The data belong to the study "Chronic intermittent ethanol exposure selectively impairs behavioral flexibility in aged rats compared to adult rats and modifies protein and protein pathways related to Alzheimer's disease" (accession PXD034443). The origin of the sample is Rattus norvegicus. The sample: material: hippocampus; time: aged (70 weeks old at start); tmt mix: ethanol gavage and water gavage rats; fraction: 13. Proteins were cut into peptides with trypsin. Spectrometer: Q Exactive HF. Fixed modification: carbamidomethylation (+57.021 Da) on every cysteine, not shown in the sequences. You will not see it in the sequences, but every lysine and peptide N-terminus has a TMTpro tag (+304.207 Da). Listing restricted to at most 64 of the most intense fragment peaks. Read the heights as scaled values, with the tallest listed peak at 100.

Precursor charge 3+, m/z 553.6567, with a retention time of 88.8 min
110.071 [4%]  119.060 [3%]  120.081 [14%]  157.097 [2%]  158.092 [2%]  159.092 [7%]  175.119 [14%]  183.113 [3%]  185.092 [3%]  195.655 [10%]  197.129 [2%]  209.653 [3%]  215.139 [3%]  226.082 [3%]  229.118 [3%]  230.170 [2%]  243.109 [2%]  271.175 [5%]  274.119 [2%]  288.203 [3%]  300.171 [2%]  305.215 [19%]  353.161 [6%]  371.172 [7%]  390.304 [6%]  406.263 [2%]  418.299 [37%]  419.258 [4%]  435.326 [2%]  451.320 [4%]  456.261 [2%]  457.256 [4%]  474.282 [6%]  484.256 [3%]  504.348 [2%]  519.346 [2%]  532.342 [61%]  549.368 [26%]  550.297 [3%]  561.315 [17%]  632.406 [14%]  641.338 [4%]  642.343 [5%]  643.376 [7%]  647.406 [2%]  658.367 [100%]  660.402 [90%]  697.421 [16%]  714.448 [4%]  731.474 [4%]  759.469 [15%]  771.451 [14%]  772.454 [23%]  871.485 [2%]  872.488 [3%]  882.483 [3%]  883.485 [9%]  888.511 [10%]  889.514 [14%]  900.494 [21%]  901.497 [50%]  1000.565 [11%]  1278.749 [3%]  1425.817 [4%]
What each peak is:
m/z 175.12: y1 +R
m/z 288.20: y2 +L
m/z 474.28: y3 +W
m/z 561.32: y4 +S
m/z 658.37: y5 +P
m/z 771.45: y6 +L
m/z 900.49: y7 +E
m/z 418.30: b1 +L
m/z 532.34: b2 +N
m/z 660.40: b3 +Q
m/z 759.47: b4 +V
m/z 888.51: b5 +E
m/z 158.09: y1-NH3
m/z 271.18: y2-NH3
m/z 457.26: y3-NH3
m/z 641.34: y5-NH3
m/z 882.48: y7-H2O
m/z 643.38: b3-NH3
m/z 871.49: b5-NH3
m/z 390.30: a1
m/z 504.35: a2
m/z 632.41: a3
m/z 731.47: a4
m/z 157.10: int. PS-CO
m/z 185.09: int. PS
m/z 229.12: int. VE
m/z 243.11: int. NQ
m/z 274.12: int. SW
m/z 300.17: int. WL
m/z 353.16: int. PSW-H2O
m/z 371.17: int. PSW
m/z 484.26: int. LPSW
m/z 159.09: imm. W
m/z 305.22: intact tag
Proposed sequence: LNQVELPSWLR
Reliability: very strong
PTMs: only the fixed ones; Elemental formula: C70[13C]7H124N18[15N]2O20; Mass error: +0.4 ppm; Explained intensity: 68%; Cleavages seen: 10 of 10; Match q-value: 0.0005; Neutral mass: 1657.948 Da; Order not fixed by the main ion series: none